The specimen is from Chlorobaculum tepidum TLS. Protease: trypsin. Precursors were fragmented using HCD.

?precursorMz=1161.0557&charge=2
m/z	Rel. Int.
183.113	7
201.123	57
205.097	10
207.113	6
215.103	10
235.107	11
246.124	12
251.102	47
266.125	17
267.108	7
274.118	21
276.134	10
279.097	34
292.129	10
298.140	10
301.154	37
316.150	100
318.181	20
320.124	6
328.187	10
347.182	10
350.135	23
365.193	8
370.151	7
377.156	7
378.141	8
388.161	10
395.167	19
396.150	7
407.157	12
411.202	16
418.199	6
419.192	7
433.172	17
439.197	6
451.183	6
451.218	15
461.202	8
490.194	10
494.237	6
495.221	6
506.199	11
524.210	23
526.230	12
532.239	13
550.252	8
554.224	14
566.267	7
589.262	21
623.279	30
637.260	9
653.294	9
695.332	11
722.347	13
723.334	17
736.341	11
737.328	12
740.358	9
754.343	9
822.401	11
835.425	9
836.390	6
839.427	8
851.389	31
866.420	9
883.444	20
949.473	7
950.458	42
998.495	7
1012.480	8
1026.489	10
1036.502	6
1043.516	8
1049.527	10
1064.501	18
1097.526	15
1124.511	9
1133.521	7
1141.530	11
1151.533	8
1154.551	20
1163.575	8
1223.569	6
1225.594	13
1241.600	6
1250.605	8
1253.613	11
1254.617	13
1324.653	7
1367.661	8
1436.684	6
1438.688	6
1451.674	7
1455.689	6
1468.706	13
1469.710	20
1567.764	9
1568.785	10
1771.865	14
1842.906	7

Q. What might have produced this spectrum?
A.
1. TVDYAGFVDLVEEHQVNSWL (0.99)

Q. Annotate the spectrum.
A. 183.11 b2-H2O, 201.12 b2, 276.13 internal AGF, 292.13 internal YAG, 298.14 b3-H2O, 316.15 b3, 318.18 y2, 328.19 internal VDL, 350.14 internal DYA, 365.19 internal HQV, 370.15 internal NSW-H2O, 377.16 internal EHQ-H2O, 378.14 internal EEH-H2O, 388.16 internal NSW, 395.17 internal EHQ, 396.15 internal EEH, 407.16 internal DYAG, 419.19 internal GFVD, 439.20 internal YAGF, 461.20 b4-H2O, 494.24 internal EHQV, 495.22 internal VEEH, 524.21 internal EEHQ, 532.24 b5-H2O, 550.25 b5, 589.26 b6-H2O, 754.34 b7, 866.42 y7-NH3, 883.44 y7, 1012.48 y8, 1124.51 y9-NH3, 1141.53 y9, 1223.57 y10-NH3, 1438.69 b13, 1451.67 y12-NH3, 1468.71 y12, 1469.71 y12 isotope, 1567.76 y13, 1771.87 y15, 1842.91 y16